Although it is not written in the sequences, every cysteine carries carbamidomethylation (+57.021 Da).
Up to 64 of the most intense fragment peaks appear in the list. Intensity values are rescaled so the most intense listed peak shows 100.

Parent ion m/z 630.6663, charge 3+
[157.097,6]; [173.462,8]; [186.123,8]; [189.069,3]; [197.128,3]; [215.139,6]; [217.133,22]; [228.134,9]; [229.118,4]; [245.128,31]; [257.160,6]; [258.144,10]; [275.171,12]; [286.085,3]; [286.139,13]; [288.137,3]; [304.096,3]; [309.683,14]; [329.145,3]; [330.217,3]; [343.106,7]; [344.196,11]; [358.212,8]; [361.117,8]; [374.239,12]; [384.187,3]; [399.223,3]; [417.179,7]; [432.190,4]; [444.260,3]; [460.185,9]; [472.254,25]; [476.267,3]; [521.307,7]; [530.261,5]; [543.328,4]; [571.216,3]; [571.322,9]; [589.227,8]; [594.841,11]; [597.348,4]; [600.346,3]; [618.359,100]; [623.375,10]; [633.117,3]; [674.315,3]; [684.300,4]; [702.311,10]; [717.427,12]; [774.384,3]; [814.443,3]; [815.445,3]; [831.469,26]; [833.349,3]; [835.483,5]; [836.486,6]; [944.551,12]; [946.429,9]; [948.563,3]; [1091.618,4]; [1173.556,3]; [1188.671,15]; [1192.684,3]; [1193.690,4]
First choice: GDMGVEIPFINVPFVQK
Confidence: firm
PTMs: none | Chemical formula: C88H136N20O24S | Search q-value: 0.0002 | Precursor neutral mass: 1888.977 Da | Residues whose order the peaks leave open: G1-M3, Q16-K17
Peak labels: 157.10 = internal GV, 189.07 = internal MG, 197.13 = internal VP, 217.13 = internal PF-CO, 228.13 = internal IN, 229.12 = internal VE, 245.13 = internal PF, 257.16 = y2-H2O, 258.14 = y2-NH3, 275.17 = y2, 286.09 = b3-H2O, 286.14 = internal GVE, 288.14 = internal MGV, 304.10 = b3, 309.68 = y5++, 343.11 = b4-H2O, 344.20 = internal VPF, 358.21 = internal IPF, 361.12 = b4, 374.24 = y3, 399.22 = internal GVEI, 417.18 = internal MGVE, 432.19 = a5, 460.19 = b5, 472.25 = internal PFIN, 521.31 = y4, 571.22 = b6-H2O, 571.32 = internal PFINV, 589.23 = b6, 594.84 = y10++, 618.36 = y5, 674.32 = a7, 684.30 = b7-H2O, 702.31 = b7, 717.43 = y6, 814.44 = y7-NH3, 815.45 = y7-NH3 M+1, 831.47 = y7, 944.55 = y8, 946.43 = b9, 1091.62 = y9, 1173.56 = b11, 1188.67 = y10

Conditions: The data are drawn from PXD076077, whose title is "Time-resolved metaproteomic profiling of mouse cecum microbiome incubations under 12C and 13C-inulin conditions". The sample was digested using trypsin. Acquisition: HCD on Orbitrap Fusion.